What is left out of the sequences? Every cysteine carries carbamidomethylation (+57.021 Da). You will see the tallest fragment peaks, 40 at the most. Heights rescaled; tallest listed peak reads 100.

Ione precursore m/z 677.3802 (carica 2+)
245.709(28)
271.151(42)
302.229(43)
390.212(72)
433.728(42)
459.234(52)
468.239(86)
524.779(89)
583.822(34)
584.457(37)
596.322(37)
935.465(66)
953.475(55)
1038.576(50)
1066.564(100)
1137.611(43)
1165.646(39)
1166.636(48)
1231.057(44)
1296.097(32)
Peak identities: 271.151 [b2]; 390.212 [b7 2+]; 433.728 [b8 2+]; 953.475 [b9]; 1066.564 [b10]; 935.465 [b9-H2O]; 468.239 [b9-H2O 2+]; 524.779 [b10-H2O 2+]; 1038.576 [a10]
Sequences that fit:
1. RNPPGGK[Lactyl]SSLVLG (confidence 90%)
Cleavages seen: 5 of 12
Protein: Jupiter microtubule associated homolog 1 (JPT1, Q9UK76)
Location: 142-154
Species: Homo sapiens
Neutral mass: 1352.746 Da
Order taken from the database: R1-N2, P3-K7, V11-G13

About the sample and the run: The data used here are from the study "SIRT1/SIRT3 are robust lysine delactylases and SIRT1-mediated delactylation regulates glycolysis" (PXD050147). The analysed material came from Homo sapiens. Sample details: strain: HepG2; material: cells; health: hepatoblastoma; genotype: SIRT1 knockout; extract: lysine lactylation peptide enrichment (pan anti-Kla). The protein sample was treated with trypsin for digestion. The peptide ions were fragmented by HCD; the mass spectrometer was Q Exactive HF.